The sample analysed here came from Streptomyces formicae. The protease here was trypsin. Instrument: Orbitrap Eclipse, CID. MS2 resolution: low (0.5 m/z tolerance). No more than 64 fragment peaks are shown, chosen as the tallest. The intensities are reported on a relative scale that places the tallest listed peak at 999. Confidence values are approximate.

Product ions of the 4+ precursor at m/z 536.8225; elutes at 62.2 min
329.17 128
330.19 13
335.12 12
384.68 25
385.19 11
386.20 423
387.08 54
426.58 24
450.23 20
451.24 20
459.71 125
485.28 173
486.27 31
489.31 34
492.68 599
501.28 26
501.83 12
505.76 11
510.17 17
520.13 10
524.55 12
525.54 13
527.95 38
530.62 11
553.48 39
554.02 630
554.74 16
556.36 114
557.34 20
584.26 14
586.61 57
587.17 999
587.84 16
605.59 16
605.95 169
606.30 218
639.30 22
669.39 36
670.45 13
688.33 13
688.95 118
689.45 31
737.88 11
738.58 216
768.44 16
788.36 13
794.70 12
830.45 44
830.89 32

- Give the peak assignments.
  y(3)+ +PGR = 329.17, y(4)+ +G = 386.20, y(5)+ +V = 485.28, y(6)+ +A = 556.36, y(7)+ +L = 669.39, y(8)++ +V = 384.68, b(7)++ = 688.95, b(8)++ +V = 738.58, b(10)++ +LA = 830.45, y(4)+ isotope = 387.08, y(5)+ isotope = 486.27, y(6)+ isotope = 557.34, y(7)+ isotope = 670.45

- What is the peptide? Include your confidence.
  * [+304.2071]-EK[+304.2071]PQEGVVLAVGPGR (prob. 0.99)

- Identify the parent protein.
  Co-chaperonin GroES (groES, A0A291QE72), residues 40 to 54.

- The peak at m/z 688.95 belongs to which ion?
  The identity of the m/z 688.95 peak is b(7)++: the first 7 residues (EKPQEGV), charge 2+.